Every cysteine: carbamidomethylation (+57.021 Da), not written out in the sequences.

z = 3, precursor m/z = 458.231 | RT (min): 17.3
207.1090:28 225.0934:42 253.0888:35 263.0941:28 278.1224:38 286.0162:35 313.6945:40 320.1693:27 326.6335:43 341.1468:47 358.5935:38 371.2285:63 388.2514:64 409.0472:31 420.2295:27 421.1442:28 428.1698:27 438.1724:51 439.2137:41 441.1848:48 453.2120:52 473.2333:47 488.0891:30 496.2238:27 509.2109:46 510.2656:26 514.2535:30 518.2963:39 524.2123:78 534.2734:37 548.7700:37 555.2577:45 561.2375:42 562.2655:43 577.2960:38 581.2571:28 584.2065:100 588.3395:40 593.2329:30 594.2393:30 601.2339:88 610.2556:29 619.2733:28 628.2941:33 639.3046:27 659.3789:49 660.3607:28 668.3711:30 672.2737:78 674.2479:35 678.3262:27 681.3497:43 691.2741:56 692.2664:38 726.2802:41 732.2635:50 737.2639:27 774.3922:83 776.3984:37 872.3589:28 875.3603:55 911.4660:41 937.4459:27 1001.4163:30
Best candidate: IYANHDAAEQLK
Assignment confidence: probable
Calculated monoisotopic mass: 1371.6783 Da
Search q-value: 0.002
Neutral mass: 1371.671 Da
Stretches of unproven order: I1-Y2, A3-N4, A8-E9, Q10-K12
Peak assignments: 774.3922 is y7, 388.2514 is y3, 371.2285 is y3-NH3, 659.3789 is y6, 911.4660 is y8, 588.3395 is y5, 548.7700 is y10++

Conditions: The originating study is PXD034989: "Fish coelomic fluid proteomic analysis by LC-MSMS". The sample was digested using trypsin. The measurements were made on timsTOF Pro.